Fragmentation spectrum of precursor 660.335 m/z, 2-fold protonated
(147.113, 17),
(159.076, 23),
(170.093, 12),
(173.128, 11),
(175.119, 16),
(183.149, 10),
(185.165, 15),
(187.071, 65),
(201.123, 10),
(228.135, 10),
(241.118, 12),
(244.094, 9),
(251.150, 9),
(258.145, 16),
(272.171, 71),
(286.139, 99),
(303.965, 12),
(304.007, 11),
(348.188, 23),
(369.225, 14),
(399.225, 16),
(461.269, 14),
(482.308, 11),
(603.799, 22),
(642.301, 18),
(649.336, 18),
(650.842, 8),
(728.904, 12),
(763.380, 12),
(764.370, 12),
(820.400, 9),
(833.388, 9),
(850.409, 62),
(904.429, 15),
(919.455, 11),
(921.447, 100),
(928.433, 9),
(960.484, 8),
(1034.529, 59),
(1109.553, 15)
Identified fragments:
* 147.113 = y1
* 348.188 = y3
* 461.269 = y4
* 649.336 = y6
* 763.380 = y7
* 850.409 = y8
* 921.447 = y9
* 1034.529 = y10
* 187.071 = b2
* 286.139 = b3
* 399.225 = b4
* 833.388 = y8-NH3
* 159.076 = a2
* 258.145 = a3
* 173.128 = internal-LS-CO
* 201.123 = internal-LS
Matches:
- DAVIASNGMLSNK	99%
Elemental formula: C54H94N16O20S
Intensity explained: 61%
Organism: Bos taurus
Observed mass: 1318.655 Da
Order taken from the database: D1-A2, G8-M9, S11-N12

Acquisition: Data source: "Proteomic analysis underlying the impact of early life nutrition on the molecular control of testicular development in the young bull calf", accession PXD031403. Source species: Bos taurus. The sample: material: testes parenchyma. Cleavage enzyme: trypsin. Tandem mass spectra were obtained on Q Exactive by means of HCD fragmentation.